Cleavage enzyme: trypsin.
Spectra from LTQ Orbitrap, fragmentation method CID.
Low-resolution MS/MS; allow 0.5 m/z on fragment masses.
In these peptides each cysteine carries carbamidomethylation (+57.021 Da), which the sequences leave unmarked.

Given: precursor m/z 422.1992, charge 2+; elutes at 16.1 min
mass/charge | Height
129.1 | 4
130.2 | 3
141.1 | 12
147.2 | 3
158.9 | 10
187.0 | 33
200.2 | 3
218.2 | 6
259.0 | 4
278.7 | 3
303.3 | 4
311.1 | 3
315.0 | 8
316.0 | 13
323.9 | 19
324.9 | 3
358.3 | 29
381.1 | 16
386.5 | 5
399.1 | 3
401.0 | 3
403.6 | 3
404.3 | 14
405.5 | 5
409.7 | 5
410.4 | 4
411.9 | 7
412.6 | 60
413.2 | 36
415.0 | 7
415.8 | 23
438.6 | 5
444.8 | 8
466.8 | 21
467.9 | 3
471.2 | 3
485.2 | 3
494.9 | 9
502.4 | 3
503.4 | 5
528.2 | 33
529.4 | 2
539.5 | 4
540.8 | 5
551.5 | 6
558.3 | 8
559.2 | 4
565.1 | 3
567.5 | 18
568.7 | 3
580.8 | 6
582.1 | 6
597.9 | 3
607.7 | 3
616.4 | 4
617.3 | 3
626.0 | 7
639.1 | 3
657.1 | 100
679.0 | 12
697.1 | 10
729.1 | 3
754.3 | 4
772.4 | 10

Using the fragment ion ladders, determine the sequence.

The precursor at m/z 422.1992 with charge 2+ has a neutral mass of 842.384 Da.

Start at 19.018 (water plus a proton) and follow the y series from the C-terminus:
y? 381.1: +362.1 = a gap, not read here
y? 528.2: +147.1 = F
y? 657.1: +128.9 = E
y? 772.4: +115.3 = D
Interval from the last y ion to the full peptide (MH+): 71.0 = A

The b ions, taken from the N-terminus, build up from a proton (1.007):
b? 187.0: +186.0 = a gap that may be W, or A + D, or E + G, or S + V (this step gives no order)
b? 316.0: +129.0 = E
b? 697.1: +381.1 = a gap, not read here
Interval from the last b ion to the full peptide (MH+ less H2O): 128.3 = K/Q

Joining the ladders at b 697.1 and y 381.1: 233.8 = a gap that may be A + Y, or F + S, or H + P, or M(+15.99) + S (this step gives no order)

The steps fix ADEF[233.8](K/Q), where a mass stands for residues that they leave open.

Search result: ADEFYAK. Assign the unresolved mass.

233.8 = YA (calculated 234.100)
Calculated mass 842.381 Da; observed 842.384 Da.

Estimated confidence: firm
Fragment annotation: 657.1 (y5); 413.2 (prec-18(2+)); 528.2 (y4); 187.0 (b2); 381.1 (y3); 316.0 (b3); 772.4 (y6); 158.9 (a2); 697.1 (b6); 754.3 (y6-18); 639.1 (y5-18)